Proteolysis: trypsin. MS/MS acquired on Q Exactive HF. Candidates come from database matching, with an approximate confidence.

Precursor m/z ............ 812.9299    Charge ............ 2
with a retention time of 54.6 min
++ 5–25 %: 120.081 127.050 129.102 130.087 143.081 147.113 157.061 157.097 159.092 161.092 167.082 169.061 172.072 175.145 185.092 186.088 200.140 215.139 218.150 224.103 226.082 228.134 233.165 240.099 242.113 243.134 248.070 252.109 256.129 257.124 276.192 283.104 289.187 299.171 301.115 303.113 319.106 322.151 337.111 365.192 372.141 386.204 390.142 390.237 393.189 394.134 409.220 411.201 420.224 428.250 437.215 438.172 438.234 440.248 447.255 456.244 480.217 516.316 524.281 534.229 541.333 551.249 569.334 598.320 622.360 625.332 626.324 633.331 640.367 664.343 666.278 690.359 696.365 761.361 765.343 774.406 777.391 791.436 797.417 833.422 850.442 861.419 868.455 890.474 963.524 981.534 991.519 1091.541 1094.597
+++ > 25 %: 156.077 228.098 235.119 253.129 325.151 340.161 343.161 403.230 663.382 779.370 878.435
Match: TSPSGTLLATATLASPH (98%)
Mods: none; Precursor mass error: -1.0 ppm; Explained intensity: 31%; Cleavages seen: 10 of 16; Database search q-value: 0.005; From protein: Uncharacterized protein (PROFUN_12677, A0A2P6N725); Position in protein: 276-292; Taxon: Planoprotostelium fungivorum; Cleavage: one end was not made by the enzyme; Order not shown by the fragments: T1-L7
Labelled peaks: 156.077 y(1), 161.092 a(2), 224.103 PSG-H2O internal, 235.119 y(2)-H2O, 242.113 PSG internal, 253.129 y(2), 256.129 ASP internal, 322.151 y(3)-H2O, 340.161 y(3), 343.161 PSGT internal, 393.189 y(4)-H2O, 411.201 y(4), 456.244 PSGTL internal, 524.281 y(5), 625.332 y(6), 696.365 y(7), 797.417 y(8), 850.442 y(9)-H2O, 868.455 y(9), 963.524 y(10)-H2O, 981.534 y(10)